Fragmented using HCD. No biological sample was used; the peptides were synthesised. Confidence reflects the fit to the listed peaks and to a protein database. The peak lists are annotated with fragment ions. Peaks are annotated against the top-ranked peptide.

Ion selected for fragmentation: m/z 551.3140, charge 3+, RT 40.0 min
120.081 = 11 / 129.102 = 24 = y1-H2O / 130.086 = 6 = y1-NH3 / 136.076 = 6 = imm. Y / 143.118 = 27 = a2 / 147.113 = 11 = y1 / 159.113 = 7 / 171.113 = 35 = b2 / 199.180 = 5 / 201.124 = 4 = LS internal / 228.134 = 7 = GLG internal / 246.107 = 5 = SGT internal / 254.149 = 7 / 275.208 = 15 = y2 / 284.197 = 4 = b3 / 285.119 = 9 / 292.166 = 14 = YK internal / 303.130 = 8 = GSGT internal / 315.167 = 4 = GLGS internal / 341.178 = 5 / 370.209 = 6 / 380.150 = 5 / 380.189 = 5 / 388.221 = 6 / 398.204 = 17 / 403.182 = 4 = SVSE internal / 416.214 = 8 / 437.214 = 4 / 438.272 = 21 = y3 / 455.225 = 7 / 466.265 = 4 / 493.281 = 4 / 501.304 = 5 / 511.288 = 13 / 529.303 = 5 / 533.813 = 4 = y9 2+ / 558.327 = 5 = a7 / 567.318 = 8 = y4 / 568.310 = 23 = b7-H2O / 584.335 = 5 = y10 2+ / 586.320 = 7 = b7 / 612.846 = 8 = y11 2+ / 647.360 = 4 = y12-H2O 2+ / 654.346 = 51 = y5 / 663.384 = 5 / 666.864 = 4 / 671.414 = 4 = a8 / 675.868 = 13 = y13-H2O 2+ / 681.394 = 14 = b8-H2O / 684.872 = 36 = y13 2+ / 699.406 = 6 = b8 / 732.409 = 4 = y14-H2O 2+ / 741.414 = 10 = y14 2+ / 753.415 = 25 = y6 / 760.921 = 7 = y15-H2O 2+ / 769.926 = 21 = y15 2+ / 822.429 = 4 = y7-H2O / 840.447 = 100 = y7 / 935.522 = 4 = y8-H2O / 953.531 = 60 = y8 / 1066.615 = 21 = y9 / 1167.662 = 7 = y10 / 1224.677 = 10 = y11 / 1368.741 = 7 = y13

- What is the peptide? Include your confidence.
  {"LGLGSGTLLSVSEYKK": "99%"}